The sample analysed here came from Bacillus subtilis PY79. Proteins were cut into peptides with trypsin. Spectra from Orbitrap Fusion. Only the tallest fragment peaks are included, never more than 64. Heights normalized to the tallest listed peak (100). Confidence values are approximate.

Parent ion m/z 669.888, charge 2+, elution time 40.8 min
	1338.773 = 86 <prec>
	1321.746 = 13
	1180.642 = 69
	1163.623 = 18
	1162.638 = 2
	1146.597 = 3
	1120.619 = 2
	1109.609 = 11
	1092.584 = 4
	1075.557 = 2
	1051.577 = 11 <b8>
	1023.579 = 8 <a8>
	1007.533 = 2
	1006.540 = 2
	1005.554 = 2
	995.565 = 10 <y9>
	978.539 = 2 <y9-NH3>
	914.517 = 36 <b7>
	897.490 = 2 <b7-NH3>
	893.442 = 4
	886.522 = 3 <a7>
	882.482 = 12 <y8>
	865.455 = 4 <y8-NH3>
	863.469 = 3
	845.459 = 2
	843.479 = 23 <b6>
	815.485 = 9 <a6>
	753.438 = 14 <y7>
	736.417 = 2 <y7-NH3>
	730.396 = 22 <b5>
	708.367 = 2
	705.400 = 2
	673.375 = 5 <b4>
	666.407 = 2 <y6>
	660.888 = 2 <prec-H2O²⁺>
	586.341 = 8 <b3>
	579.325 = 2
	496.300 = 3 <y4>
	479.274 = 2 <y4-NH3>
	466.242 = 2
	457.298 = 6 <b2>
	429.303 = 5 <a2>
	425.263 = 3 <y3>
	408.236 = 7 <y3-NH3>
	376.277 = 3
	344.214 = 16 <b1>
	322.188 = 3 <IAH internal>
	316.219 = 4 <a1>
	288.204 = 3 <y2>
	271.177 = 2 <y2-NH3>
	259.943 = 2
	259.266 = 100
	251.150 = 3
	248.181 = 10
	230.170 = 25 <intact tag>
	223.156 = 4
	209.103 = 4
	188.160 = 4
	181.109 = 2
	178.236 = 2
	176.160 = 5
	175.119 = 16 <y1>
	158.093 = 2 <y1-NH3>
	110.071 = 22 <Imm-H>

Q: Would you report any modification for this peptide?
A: Yes. To report: a TMT 6/10/11-plex tag on the N-terminus.

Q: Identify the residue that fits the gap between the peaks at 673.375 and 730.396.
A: The gap amounts to 57.021; the matching residue is glycine (G) at residue mass 57.021.

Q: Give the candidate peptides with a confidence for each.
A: [TMT6plex]-NIESGIAHIR 0.99

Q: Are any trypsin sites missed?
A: Zero.